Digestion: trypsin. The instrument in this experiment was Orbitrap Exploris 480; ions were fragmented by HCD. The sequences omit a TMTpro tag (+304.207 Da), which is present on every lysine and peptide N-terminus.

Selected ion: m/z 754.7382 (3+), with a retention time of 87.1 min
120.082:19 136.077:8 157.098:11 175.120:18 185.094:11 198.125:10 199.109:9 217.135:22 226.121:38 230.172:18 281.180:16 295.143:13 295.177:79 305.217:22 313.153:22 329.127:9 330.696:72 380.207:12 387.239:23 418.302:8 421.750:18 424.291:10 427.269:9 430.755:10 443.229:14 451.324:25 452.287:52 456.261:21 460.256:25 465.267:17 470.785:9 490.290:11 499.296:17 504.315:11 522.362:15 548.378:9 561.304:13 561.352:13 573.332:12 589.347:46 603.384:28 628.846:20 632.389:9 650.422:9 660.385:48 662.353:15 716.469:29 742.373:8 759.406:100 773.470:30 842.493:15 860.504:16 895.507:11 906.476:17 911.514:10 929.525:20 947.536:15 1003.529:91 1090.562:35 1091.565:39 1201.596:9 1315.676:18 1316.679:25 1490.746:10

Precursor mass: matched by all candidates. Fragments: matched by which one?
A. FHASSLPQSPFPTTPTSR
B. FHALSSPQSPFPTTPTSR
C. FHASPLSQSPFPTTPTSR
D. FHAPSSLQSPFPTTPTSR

Option B. b and y ions that find a matching peak: 16 for A, 20 for B, 14 for C and 14 for D.

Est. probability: 99%
Fragment annotation: {"immonium F": 120.082, "int. SP-CO": 157.098, "y1": 175.120, "int. SP": 185.094, "int. PQ-CO": 198.125, "int. PT": 199.109, "int. PQ": 226.121, "int. SPQ-H2O": 295.143, "b2^2": 295.177, "intact tag": 305.217, "int. SPQ": 313.153, "b3^2": 330.696, "y7^2": 380.207, "b4^2": 387.239, "b5-H2O^2": 421.750, "a1": 424.291, "b5^2": 430.755, "y4-NH3": 443.229, "b1": 452.287, "y4": 460.256, "b6-H2O^2": 465.267, "y5": 561.304, "a2": 561.352, "b2": 589.347, "a3": 632.389, "b3": 660.385, "y6": 662.353, "y7-NH3": 742.373, "y7": 759.406, "b4": 773.470, "b5-H2O": 842.493, "b5": 860.504, "y8": 906.476, "b6-H2O": 929.525, "b6": 947.536, "y9": 1003.529, "y10": 1090.562, "y10 13C": 1091.565, "y11-NH3": 1201.596, "y12": 1315.676, "y12 13C": 1316.679}